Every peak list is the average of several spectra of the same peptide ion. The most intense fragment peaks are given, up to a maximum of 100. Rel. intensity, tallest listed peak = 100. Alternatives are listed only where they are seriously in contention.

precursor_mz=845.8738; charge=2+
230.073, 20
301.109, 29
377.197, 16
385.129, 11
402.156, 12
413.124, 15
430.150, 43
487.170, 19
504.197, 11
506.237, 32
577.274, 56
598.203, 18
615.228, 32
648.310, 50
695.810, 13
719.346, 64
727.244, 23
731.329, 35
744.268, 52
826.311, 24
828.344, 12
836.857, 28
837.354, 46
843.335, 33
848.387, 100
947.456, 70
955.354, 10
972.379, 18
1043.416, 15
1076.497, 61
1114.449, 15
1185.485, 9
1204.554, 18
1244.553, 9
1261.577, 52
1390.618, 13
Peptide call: DNAEGQEVEAAAEETK
Assignment confidence: 0.99
Theoretical neutral mass: 1689.7330 Da | Bonds covered: 12 of 15 | Protein match: Small ribosomal subunit protein eS8 (RPS8, Q08069) | Location: 134-149 | Protein's organism: Zea mays | Stretches of unproven order: D1-N2, E14-K16
Identified fragments: 848.387: y8, 947.456: y9, 719.346: y7, 1076.497: y10, 577.274: y5, 744.268: b7, 1261.577: y12, 648.310: y6, 837.354: parent-NH3++, 430.150: b4, 731.329: y14++, 843.335: b8, 615.228: b6, 506.237: y4, 301.109: b3, 836.857: parent-H2O++, 826.311: b8-NH3, 727.244: b7-NH3, 230.073: b2, 487.170: b5, 972.379: b9, 1204.554: y11, 598.203: b6-NH3, 377.197: y3, 413.124: b4-NH3, 1043.416: b10, 1114.449: b11, 695.810: y13++, 1390.618: y13, 402.156: a4, 955.354: b9-NH3, 1244.553: y12-NH3, 1185.485: b12

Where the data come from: Sampled organism(s): Zea mays. The fragments were produced by CID.